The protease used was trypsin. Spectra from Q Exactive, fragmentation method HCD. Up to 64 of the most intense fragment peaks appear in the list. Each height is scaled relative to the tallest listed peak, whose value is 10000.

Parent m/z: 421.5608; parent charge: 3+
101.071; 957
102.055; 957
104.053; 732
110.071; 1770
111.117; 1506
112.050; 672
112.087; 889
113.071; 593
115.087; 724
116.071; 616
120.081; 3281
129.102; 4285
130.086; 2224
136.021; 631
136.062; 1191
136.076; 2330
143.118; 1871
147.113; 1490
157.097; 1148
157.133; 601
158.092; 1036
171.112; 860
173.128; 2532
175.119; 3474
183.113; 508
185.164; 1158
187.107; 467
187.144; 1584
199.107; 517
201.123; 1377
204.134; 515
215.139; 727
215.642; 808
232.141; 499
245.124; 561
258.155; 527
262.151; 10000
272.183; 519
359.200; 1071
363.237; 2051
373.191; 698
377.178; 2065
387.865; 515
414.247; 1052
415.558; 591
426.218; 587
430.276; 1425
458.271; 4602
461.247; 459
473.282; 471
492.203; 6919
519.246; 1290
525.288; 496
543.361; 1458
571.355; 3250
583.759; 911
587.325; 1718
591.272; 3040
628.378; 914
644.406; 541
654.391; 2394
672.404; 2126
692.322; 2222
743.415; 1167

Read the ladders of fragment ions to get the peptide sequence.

Precursor m/z 421.5608, charge 3+, neutral mass 1261.661 Da.

y fragments, read from the C-terminus, starting with one water and one proton (19.018):
y1 175.119: +156.101 = R
y2 262.151: +87.032 = S
y3 377.178: +115.027 = D
y4 492.203: +115.025 = D
y5 591.272: +99.069 = V
y6 692.322: +101.050 = T
Subtracting the last y ion from MH+: 570.35 = an open gap

The b series goes from the N-terminus, and its starting value is a proton (1.007):
b2 258.155: +257.148 = a gap that fits E + K, or R + T (order open)
b3 359.200: +101.045 = T
b4 458.271: +99.071 = V
b5 571.355: +113.084 = L/I
b6 672.404: +101.049 = T

So far the sequence reads {257.148}TVLTVDDSR, with masses in place of the unread parts. Leu and Ile weigh the same, so both are written L.

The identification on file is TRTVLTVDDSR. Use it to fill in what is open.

- TR: calculated 257.149, observed 257.148
The peptide's calculated mass is 1261.663 Da.

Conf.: 99%
Explained peaks:
175.119	y1
262.151	y2
377.178	y3
492.203	y4
591.272	y5
692.322	y6
258.155	b2
359.200	b3
458.271	b4
571.355	b5
672.404	b6
158.092	y1-NH3
245.124	y2-NH3
654.391	b6-H2O
430.276	a4
543.361	a5
644.406	a6
415.558	prec-H2O^3
173.128	internal TV-CO
183.113	internal TV-H2O
187.144	internal LT-CO
201.123	internal TV
215.139	internal LT
112.087	imm(R-NH3)